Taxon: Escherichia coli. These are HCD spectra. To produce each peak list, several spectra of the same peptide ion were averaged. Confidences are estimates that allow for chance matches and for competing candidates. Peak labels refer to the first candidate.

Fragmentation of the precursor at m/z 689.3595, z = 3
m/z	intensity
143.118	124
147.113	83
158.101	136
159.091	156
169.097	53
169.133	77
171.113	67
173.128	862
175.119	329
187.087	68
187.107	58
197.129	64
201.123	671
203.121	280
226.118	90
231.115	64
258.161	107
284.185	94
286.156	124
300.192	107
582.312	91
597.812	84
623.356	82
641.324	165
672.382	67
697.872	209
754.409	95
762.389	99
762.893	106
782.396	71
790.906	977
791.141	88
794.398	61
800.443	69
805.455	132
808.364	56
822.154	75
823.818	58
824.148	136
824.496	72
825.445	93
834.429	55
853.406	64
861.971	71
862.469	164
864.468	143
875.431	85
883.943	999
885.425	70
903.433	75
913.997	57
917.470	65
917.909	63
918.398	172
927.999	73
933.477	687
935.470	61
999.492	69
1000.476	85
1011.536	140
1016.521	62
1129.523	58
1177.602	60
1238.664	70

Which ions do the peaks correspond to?
- y1, 175.12
- y6, 794.40
- y9++, 597.81
- y10++, 641.32
- y11++, 697.87
- y12++, 762.39
- y13++, 790.91
- y14++, 883.94
- y15++, 933.48
- b2, 201.12
- b3, 300.19
- y9-NH3, 1177.60
- y13-NH3++, 782.40
- y14-NH3++, 875.43
- a2, 173.13
- VW-CO internal, 258.16
- VW internal, 286.16
- immonium W, 159.09
- y12++ iso1, 762.89

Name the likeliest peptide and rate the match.
TVVWGEISPFRPFC[+57.0215]SKR, probability 99%

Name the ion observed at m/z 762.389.
The peak at m/z 762.389 is assigned to y12++, which represents the last 12 residues (EISPFRPFCSKR), charge 2+.